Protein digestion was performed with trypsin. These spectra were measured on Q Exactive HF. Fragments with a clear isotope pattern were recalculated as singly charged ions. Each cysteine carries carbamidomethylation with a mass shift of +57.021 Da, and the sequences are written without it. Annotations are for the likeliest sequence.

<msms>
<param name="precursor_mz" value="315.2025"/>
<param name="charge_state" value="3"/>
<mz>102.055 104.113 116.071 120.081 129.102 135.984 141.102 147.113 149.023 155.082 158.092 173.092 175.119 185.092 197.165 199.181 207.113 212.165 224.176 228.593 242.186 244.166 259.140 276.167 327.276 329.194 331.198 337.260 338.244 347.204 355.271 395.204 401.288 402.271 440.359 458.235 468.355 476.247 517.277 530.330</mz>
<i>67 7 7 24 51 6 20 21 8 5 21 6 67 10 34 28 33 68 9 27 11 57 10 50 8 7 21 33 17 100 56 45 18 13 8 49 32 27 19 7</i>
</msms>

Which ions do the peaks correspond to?
102.055 E immonium
155.082 AT-H2O internal
158.092 y1-NH3
173.092 AT internal
175.119 y1
224.176 b2-H2O
242.186 b2
259.140 y2-NH3
276.167 y2
327.276 a3
329.194 y3-H2O
337.260 b3-H2O
338.244 b3-NH3
347.204 y3
355.271 b3
440.359 a4
458.235 y4-H2O
468.355 b4
476.247 y4

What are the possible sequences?
KLLLEATR
Confidence: almost certain, 99%
Alternative assignments: nothing close

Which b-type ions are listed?
b2, b3 and b4.

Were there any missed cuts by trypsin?
1 (after K1).